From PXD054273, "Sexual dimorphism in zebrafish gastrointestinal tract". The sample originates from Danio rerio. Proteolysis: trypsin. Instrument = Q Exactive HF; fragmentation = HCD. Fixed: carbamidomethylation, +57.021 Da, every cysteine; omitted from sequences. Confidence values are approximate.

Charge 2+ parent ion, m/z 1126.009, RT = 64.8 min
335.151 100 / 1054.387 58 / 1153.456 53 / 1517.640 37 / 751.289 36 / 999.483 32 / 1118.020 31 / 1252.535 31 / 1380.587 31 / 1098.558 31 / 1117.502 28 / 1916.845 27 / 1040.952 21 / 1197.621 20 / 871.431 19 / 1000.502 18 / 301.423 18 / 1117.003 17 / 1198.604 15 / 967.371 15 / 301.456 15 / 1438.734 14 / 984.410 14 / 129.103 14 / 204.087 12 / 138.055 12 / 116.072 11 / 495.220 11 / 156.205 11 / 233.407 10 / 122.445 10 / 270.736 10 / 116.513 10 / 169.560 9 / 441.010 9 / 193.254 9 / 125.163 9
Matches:
1) GILGYTEHQVVSTDFN(-nh3)GDCR, probability 70%
Precursor neutral mass: 2250.003 Da
Peak labels:
335.15,y2
751.29,y6
871.43,b8
967.37,y8
984.41,y17(2+)
999.48,b9
1040.95,y18(2+)
1054.39,y9
1098.56,b10
1117.00,parent-H2O(2+)
1117.50,parent-NH3(2+)
1153.46,y10
1197.62,b11
1252.54,y11
1380.59,y12
1517.64,y13
1916.85,b18